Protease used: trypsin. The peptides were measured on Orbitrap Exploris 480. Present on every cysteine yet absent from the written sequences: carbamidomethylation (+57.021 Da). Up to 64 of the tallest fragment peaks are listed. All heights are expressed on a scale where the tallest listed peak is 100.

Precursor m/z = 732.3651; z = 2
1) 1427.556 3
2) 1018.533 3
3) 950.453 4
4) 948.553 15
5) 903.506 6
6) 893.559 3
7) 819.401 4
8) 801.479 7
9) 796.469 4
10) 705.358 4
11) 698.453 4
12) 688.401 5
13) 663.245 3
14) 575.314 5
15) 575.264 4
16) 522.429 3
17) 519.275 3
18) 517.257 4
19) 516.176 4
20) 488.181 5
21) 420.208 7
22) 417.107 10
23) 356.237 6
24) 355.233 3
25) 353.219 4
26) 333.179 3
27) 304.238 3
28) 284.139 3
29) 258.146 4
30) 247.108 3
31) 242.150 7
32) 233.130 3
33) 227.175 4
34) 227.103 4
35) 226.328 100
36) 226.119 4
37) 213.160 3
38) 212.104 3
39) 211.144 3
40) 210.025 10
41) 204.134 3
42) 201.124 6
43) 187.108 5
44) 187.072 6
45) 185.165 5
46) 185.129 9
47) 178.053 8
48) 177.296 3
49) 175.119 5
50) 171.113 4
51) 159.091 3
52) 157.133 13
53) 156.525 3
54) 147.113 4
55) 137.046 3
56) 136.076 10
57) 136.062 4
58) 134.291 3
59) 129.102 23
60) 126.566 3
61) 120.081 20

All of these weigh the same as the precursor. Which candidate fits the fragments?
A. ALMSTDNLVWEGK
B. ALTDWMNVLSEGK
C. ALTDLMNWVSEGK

C
b and y ions that find a matching peak: 4 for A, 5 for B and 8 for C.

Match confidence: near certain
Peak identities:
m/z 147.11: y1
m/z 204.13: y2
m/z 333.18: y3
m/z 420.21: y4
m/z 519.28: y5
m/z 705.36: y6
m/z 819.40: y7
m/z 185.13: b2
m/z 129.10: y1-H2O
m/z 187.11: y2-NH3
m/z 157.13: a2
m/z 159.09: imm W